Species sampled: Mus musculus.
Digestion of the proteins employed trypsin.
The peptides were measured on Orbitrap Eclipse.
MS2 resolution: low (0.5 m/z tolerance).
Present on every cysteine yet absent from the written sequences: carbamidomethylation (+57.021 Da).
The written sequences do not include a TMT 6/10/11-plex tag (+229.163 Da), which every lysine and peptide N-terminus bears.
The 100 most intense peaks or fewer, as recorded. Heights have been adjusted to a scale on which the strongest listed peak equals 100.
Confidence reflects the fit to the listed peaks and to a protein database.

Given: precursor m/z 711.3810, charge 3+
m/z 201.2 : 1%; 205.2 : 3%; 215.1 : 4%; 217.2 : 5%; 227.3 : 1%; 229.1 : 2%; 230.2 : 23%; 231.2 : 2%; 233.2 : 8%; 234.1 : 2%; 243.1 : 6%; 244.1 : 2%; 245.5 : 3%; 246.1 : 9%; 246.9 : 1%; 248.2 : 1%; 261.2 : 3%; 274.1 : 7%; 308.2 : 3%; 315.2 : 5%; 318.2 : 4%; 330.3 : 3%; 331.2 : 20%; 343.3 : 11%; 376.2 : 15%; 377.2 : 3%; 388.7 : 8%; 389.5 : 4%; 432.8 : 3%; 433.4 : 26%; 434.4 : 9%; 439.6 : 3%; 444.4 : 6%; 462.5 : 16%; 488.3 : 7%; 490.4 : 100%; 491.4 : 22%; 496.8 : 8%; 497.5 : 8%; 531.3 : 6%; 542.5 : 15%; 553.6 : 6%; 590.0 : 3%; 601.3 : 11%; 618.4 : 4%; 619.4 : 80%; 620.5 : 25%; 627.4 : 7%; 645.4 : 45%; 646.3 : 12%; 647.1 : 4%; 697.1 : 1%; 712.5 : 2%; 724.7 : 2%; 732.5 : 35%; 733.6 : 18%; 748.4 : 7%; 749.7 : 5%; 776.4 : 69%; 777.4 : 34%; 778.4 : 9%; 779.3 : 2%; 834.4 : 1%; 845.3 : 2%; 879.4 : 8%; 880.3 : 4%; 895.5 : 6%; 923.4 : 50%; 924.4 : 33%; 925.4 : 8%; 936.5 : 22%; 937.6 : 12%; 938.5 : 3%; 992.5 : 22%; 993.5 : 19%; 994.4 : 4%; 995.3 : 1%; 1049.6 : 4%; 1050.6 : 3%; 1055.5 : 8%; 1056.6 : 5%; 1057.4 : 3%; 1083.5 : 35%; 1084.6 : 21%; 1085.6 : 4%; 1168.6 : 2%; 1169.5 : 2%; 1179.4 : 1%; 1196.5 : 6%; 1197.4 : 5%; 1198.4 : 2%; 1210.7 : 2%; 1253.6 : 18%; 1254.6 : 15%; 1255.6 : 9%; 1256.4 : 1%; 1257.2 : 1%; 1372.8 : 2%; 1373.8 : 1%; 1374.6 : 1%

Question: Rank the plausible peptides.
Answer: ITSNMFCLGFLEGGK
Reliability: confident

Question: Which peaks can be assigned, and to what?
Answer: 376.2 (y1); 433.4 (y2); 217.2 (y2++); 490.4 (y3); 246.1 (y3++); 619.4 (y4); 732.5 (y5); 936.5 (y7); 1049.6 (y8); 343.3 (b1); 444.4 (b2); 531.3 (b3); 645.4 (b4); 776.4 (b5); 388.7 (b5++); 923.4 (b6); 462.5 (b6++); 1083.5 (b7); 542.5 (b7++); 1196.5 (b8); 1253.6 (b9); 601.3 (y4-H2O); 618.4 (b9-H2O++); 879.4 (y6 or b14++); 377.2 (y1 M+1); 434.4 (y2 M+1); 491.4 (y3 M+1); 620.5 (y4 M+1); 646.3 (b4 M+1); 733.6 (y5 M+1); 777.4 (b5 M+1); 924.4 (b6 M+1); 937.6 (y7 M+1); 1050.6 (y8 M+1); 1084.6 (b7 M+1); 1197.4 (b8 M+1); 1254.6 (b9 M+1)

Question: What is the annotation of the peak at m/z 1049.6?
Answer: The signal at m/z 1049.6 is annotated y8: the last 8 residues (LGFLEGGK), charge 1+.